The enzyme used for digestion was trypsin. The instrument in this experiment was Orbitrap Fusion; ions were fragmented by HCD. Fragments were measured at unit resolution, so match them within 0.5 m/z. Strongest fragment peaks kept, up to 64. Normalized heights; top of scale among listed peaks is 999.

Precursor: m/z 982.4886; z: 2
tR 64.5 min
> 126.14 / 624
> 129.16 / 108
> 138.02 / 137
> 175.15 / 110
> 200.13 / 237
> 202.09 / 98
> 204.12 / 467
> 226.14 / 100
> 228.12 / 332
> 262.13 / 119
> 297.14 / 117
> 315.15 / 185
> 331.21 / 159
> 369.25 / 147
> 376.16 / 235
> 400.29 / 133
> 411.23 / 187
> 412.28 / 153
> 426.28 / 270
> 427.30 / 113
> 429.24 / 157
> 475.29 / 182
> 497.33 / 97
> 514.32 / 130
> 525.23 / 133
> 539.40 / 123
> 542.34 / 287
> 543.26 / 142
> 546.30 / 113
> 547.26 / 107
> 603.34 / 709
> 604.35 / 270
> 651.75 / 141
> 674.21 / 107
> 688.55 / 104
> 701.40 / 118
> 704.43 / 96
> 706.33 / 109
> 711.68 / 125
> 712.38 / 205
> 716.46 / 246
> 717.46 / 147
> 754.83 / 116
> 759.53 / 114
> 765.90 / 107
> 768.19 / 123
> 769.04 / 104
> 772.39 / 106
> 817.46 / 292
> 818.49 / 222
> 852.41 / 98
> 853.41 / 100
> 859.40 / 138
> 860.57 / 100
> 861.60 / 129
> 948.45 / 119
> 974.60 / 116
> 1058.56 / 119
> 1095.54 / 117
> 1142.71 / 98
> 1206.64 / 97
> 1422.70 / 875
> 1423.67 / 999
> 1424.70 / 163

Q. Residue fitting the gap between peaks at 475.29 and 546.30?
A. The gap equals 71.01 and corresponds to alanine (A), which has a residue mass of 71.04.

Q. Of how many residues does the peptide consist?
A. 18 residues long.

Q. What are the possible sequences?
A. KWTNDLGSNMTIGAVNSR
Posterior probability: 98%

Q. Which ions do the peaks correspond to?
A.
175.15: y1
262.13: y2
297.14: b2-H2O
315.15: b2
376.16: y3
475.29: y4
546.30: y5
603.34: y6
604.35: y6 13C
716.46: y7
717.46: y7 13C
817.46: y8
948.45: y9
1206.64: y12